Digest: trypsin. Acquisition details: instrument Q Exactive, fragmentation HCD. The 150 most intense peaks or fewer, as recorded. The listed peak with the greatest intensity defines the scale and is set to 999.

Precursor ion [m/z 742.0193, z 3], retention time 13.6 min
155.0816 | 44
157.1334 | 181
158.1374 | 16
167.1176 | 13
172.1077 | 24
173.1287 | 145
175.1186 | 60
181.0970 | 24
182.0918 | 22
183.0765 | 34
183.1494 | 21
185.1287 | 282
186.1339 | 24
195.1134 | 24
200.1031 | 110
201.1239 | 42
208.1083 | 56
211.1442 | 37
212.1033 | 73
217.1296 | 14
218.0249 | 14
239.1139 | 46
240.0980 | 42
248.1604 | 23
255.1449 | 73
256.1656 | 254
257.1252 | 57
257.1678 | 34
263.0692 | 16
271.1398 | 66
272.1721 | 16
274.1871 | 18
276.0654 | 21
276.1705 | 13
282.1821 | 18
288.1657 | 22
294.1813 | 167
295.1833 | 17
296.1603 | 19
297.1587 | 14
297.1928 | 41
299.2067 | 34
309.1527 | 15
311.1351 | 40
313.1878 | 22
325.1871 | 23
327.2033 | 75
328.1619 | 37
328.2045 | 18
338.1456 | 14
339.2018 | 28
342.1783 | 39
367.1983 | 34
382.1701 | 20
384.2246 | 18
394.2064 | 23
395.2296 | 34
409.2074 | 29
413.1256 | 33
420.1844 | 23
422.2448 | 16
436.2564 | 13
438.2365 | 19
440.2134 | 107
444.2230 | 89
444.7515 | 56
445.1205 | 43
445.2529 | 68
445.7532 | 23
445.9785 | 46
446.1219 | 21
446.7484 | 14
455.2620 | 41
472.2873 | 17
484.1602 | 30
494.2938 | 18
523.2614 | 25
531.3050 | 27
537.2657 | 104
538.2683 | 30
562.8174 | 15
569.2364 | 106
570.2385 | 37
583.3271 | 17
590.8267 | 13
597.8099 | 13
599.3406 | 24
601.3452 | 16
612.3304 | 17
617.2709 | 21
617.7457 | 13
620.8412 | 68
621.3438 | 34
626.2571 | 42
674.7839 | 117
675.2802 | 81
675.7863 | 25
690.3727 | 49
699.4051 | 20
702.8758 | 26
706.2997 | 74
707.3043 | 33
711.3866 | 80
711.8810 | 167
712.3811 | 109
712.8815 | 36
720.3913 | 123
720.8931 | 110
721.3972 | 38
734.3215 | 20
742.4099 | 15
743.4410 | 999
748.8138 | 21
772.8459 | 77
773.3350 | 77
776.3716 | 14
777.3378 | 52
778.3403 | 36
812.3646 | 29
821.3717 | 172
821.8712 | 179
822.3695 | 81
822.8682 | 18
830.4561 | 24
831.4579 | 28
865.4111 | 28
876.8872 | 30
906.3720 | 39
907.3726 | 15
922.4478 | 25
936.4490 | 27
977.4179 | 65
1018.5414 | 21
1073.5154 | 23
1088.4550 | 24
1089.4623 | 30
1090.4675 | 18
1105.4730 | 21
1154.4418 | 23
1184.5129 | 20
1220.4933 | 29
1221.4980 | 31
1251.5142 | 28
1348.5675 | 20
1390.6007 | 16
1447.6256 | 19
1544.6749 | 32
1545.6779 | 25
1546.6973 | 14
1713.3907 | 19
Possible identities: {"ALAAQQPPGGLDQAEAHC[+57.0215]DFK": 0.99}
Mods: carbamidomethylation on C18
Elemental formula: C95H146N28O32S
Theoretical neutral mass: 2223.0379 Da
Precursor error: -0.8 ppm
Cleavages seen: 17 of 20
Observed mass: 2223.036 Da
Residues whose order the peaks leave open: A1-L2, G10-L11, F20-K21
Matched peaks: a2+ at 157.1334, a2+ M+1 at 158.1374, b2-H2O+ at 167.1176, b2+ at 185.1287, b2+ M+1 at 186.1339, internal PGG at 212.1033, b3+ at 256.1656, b3+ M+1 at 257.1678, internal AAQ at 271.1398, y2-H2O+ at 276.1705, y2+ at 294.1813, y2+ M+1 at 295.1833, a4+ at 299.2067, internal PGGL at 325.1871, b4+ at 327.2033, internal AQQ at 328.1619, b4+ M+1 at 328.2045, internal EAH at 338.1456, internal LAAQ at 384.2246, y3+ at 409.2074, internal HC[+57.0215]D at 413.1256, b5-NH3+ at 438.2365, internal PGGLD at 440.2134, b5+ at 455.2620, internal AHC[+57.0215]D at 484.1602, internal PPGGLD at 537.2657, internal PPGGLD M+1 at 538.2683, y4+ at 569.2364, y4+ M+1 at 570.2385, b6+ at 583.3271, y5+ at 706.2997, y5+ M+1 at 707.3043, y14++ at 772.8459, y6+ at 777.3378, y6+ M+1 at 778.3403, y15-H2O++ at 812.3646, y15++ at 821.3717, y15++ M+1 at 821.8712, y15++ M+2 at 822.3695, y15++ M+3 at 822.8682, y16-NH3++ at 876.8872, y7+ at 906.3720, y7+ M+1 at 907.3726, y8+ at 977.4179, y9-NH3+ at 1088.4550, y9-NH3+ M+1 at 1089.4623, y9-NH3+ M+2 at 1090.4675, y9+ at 1105.4730, y10+ at 1220.4933, y10+ M+1 at 1221.4980, y12+ at 1390.6007, y13+ at 1447.6256, y14+ at 1544.6749, y14+ M+1 at 1545.6779